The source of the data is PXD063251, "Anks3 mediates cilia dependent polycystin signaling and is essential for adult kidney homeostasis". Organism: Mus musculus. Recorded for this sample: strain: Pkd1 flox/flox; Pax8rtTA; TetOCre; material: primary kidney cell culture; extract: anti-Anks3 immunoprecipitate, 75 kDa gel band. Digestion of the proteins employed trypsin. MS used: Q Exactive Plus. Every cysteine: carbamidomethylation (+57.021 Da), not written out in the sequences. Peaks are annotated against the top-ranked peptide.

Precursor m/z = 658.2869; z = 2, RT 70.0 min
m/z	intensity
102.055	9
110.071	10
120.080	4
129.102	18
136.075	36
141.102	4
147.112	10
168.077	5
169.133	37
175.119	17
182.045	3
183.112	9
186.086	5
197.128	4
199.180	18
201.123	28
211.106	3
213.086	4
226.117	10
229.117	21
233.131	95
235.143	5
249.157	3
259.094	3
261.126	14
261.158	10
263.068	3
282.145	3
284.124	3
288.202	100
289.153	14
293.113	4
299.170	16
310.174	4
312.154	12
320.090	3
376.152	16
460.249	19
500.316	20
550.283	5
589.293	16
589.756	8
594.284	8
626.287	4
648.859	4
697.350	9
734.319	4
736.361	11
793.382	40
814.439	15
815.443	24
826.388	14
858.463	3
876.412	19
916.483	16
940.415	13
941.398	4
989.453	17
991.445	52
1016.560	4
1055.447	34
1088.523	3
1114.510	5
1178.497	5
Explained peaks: imm E (102.06) | imm F (120.08) | y1 (175.12) | b2-CH4SO (197.13) | int. ID-CO (201.12) | int. ID (229.12) | a2 (233.13) | b2 (261.13) | int. DM[Oxidation] (263.07) | y2 (288.20) | b3-CH4SO (312.15) | int. DM[Oxidation]G (320.09) | b3 (376.15) | y4 (460.25) | y5 (589.29) | precursor-CH4SO^2+ (626.29) | y6 (736.36) | y7 (793.38) | y8-CH4SO (876.41) | y8 (940.42) | y9-CH4SO (991.45) | y9 (1055.45)
Best match: M[Oxidation]IDM[Oxidation]GFEGDIR 0.99
PTMs: oxidation on M1 and oxidation on M4
Calculated mass: 1314.5584 Da
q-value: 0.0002
Protein: Probable ATP-dependent RNA helicase DDX41 (Ddx41, Q91VN6)
Neutral mass: 1314.559 Da